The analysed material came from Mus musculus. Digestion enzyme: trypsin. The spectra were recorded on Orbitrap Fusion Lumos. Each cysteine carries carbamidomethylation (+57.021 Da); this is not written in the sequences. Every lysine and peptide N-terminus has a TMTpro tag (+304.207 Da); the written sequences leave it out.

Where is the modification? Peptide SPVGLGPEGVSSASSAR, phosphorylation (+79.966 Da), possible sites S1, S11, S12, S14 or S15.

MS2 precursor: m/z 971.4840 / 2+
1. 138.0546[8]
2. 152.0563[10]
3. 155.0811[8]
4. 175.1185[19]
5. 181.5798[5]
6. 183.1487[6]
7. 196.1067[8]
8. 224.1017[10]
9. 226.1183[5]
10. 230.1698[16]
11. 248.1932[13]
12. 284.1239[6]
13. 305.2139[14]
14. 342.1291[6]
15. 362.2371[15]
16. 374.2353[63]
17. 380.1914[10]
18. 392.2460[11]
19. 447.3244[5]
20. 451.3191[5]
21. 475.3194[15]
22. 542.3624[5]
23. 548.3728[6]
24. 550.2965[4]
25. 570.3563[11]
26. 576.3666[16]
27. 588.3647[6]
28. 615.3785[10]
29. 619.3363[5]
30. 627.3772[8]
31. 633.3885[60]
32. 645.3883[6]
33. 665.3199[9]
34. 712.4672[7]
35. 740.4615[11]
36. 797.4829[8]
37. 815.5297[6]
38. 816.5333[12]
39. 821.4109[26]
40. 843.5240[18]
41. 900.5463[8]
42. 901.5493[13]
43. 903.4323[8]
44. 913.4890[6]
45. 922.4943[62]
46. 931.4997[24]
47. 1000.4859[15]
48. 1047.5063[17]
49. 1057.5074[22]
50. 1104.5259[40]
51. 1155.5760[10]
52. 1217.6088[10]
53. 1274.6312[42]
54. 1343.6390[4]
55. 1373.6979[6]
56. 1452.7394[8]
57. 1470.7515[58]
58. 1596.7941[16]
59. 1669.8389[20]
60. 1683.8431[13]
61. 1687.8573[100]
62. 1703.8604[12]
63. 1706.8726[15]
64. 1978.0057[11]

The modification is placed on S1, which gives S(+79.97)PVGLGPEGVSSASSAR. Evidence: y12 at 1104.5259, y14 at 1274.6312 and y16 at 1470.7515. Fits S1. Does not fit S11. It is S1, and not S12, that fits y12 at 1104.5259, y14 at 1274.6312 and y16 at 1470.7515. Compatible with y12 at 1104.5259, y14 at 1274.6312 and y16 at 1470.7515: S1. Not compatible: S14.

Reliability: 99%
Peak assignments: 175.1185 y1; 284.1239 internal GPE; 305.2139 tag ion; 570.3563 b3-H3PO4; 627.3772 b4-H3PO4; 665.3199 y7; 740.4615 b5-H3PO4; 797.4829 b6-H3PO4; 821.4109 y9; 922.4943 parent-H3PO4^2; 1047.5063 y11; 1104.5259 y12; 1217.6088 y13; 1274.6312 y14; 1373.6979 y15; 1452.7394 y16-H2O; 1470.7515 y16